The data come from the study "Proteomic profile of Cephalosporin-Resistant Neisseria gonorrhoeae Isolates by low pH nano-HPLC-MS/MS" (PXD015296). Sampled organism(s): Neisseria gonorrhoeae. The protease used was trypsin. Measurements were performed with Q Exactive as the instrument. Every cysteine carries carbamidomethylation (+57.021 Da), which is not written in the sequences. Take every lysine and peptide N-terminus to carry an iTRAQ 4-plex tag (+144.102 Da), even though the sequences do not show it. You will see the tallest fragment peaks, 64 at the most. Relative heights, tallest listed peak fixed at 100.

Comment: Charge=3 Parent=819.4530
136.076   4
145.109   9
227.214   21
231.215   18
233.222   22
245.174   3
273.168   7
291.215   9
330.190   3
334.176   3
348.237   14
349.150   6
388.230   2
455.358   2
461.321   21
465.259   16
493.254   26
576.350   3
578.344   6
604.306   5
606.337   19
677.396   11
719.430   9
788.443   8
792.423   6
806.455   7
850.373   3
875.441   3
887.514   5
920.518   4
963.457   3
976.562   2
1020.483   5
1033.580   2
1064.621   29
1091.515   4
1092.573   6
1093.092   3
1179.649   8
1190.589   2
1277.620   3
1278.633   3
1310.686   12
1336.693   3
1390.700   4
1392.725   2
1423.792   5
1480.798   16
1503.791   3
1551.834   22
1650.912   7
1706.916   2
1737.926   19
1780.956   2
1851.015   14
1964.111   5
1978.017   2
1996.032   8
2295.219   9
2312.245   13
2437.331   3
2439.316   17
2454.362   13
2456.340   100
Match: QGYILSVAGLMDKDTDIGK
Est. probability: 99%
Other possibilities: -
PTMs: only the fixed ones
Calculated mass: 2455.3358 Da
Intensity explained: 70%
Backbone bonds with an ion: 18 of 18
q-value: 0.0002
Precursor neutral mass: 2455.337 Da
Residues the ladder does not order: none
Explained peaks: immonium Y = 136.076 | intact tag = 145.109 | a1 = 245.174 | b1 = 273.168 | y1 = 291.215 | b2 = 330.190 | int(GYI) = 334.176 | y2 = 348.237 | int(DK) = 388.230 | y3 = 461.321 | a3 = 465.259 | b3 = 493.254 | y4 = 576.350 | a4 = 578.344 | int(DKDT) = 604.306 | b4 = 606.337 | y5 = 677.396 | b6-18 = 788.443 | y6 = 792.423 | b6 = 806.455 | b7-18 = 887.514 | b8 = 976.562 | b9 = 1033.580 | y7 = 1064.621 | y8 = 1179.649 | y9 = 1310.686 | b12 = 1392.725 | y11 = 1480.798 | y12 = 1551.834 | y13 = 1650.912 | y14 = 1737.926 | y15 = 1851.015 | y16 = 1964.111 | b16-18 = 1978.017 | b16 = 1996.032 | precursor = 2456.340